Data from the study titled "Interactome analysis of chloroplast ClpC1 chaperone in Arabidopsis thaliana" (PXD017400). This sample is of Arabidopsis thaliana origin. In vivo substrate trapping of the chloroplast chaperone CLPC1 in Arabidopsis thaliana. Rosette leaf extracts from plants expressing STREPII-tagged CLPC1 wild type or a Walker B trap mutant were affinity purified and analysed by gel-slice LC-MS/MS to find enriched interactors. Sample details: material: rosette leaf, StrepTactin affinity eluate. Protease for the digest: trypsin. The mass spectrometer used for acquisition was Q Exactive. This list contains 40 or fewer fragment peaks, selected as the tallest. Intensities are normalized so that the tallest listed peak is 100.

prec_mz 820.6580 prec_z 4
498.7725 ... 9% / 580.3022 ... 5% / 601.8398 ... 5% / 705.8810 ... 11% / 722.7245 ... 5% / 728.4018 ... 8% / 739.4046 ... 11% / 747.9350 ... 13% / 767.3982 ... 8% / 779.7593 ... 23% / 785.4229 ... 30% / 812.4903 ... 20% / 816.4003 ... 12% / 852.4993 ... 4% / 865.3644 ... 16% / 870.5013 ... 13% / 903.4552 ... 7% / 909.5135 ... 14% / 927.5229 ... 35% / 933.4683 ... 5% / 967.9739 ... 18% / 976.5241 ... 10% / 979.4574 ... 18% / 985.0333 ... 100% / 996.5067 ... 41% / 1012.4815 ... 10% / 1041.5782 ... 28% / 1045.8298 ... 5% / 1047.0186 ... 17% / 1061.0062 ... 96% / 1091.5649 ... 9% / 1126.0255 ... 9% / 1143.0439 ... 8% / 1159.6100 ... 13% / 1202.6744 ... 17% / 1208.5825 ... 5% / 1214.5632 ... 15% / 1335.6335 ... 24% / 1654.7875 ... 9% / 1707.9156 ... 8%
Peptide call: TRYDDVDLITIRENTEGEYSGLEHQVVK
Chance of being right: 90%
PTMs: none; Calculated monoisotopic mass: 3278.6055 Da; Error: -0.8 ppm; Share of listed intensity explained: 37%; Protein: Isocitrate dehydrogenase [NAD] catalytic subunit 6, mitochondrial (IDH6, Q8LG77); Organism: Arabidopsis thaliana; Observed mass: 3278.603 Da
Assignments: {"498.7725": "y9^2+", "580.3022": "y10^2+", "739.4046": "y6", "816.4003": "precursor-17^4+", "852.4993": "y7", "865.3644": "b7", "903.4552": "b15^2+", "909.5135": "y8", "967.9739": "b16^2+", "979.4574": "y17-17^2+", "1061.0062": "b18^2+", "1159.6100": "y10", "1214.5632": "b21^2+", "1335.6335": "b23^2+"}